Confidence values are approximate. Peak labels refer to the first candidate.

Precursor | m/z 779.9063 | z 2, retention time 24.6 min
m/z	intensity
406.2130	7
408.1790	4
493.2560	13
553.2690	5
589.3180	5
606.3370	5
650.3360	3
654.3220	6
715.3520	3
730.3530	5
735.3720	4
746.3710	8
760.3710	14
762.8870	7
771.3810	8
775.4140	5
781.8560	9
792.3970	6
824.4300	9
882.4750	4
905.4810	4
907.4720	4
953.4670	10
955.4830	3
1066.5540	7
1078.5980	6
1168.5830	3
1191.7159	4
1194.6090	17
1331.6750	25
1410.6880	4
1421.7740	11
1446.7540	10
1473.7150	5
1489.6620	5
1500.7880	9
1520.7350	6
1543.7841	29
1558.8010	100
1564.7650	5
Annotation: [(406.21, "y3"), (493.26, "b4"), (589.32, "b5-17"), (606.34, "b5"), (654.32, "y5"), (735.37, "b6"), (771.38, "prec-17^2+"), (792.40, "b7"), (824.43, "y7"), (905.48, "b8"), (953.47, "y8"), (1066.55, "y9"), (1194.61, "y10"), (1331.68, "y11"), (1558.80, "prec")]
Peptide: LNHQLEGLTFQMK
Assignment confidence: very high, 99%
Could also be: none in contention
Calculated mass: 1557.7973 Da; Precursor mass error: +0.4 ppm; Protein match: Apolipoprotein A-IV (APOA4, P06727); Protein positions: 234-246; Organism: Homo sapiens; Residues the ladder does not order: L1-N2, T9-F10, Q11-K13

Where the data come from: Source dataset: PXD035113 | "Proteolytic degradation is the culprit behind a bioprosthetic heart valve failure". The sample was prepared from Homo sapiens. Protease for the digest: trypsin. The spectra were recorded on maXis.